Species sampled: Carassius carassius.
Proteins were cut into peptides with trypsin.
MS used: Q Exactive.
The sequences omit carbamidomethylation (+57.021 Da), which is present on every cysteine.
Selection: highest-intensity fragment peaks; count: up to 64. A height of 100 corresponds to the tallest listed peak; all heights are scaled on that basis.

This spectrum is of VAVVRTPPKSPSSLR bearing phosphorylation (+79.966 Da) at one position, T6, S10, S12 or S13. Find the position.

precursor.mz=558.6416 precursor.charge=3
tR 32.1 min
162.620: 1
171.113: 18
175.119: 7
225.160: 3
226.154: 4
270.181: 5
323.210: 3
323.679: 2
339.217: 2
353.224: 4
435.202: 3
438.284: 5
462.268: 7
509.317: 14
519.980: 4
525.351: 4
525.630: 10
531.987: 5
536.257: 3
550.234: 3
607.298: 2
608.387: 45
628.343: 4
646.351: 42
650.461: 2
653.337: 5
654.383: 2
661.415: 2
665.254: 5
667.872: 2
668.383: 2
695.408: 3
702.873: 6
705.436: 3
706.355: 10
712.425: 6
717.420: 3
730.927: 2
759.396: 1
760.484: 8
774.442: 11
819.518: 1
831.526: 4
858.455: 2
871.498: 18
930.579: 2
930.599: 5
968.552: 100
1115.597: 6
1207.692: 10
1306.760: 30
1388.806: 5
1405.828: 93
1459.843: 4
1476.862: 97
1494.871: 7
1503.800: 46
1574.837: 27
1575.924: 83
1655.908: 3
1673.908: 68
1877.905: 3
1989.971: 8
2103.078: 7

The site that agrees with y6 at 646.351, y8 at 871.498 and y9 at 968.552 is T6 and not S10. Placement on T6 fits y6 at 646.351, y8 at 871.498 and y9 at 968.552; placement on S12 does not. y6 at 646.351, y8 at 871.498 and y9 at 968.552 can be explained by T6 but not by S13. The site is T6, and the peptide is written VAVVRT(ph)PPKSPSSLR.

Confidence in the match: confident
Peak assignments: y1 = 175.119, y4 = 462.268, y6 = 646.351, y6 2+ = 323.679, y7 = 774.442, y8 = 871.498, y9 = 968.552, y11 2+ = 653.337, y12 2+ = 702.873, y13 = 1503.800, y14 = 1574.837, b2 = 171.113, b3 = 270.181, b5 = 525.351, b10 = 1115.597, y6-H2O = 628.343, y11-H3PO4 = 1207.692, y12-H3PO4 = 1306.760, y13-H3PO4 = 1405.828, y14-H3PO4 = 1476.862, b6-H3PO4 = 608.387, b7-H3PO4 = 705.436, b7-H3PO4 2+ = 353.224, b9-H3PO4 = 930.579, b10-H3PO4 2+ = 509.317, parent = 1673.908, int(PK) = 226.154, int(VVRT(ph)) = 536.257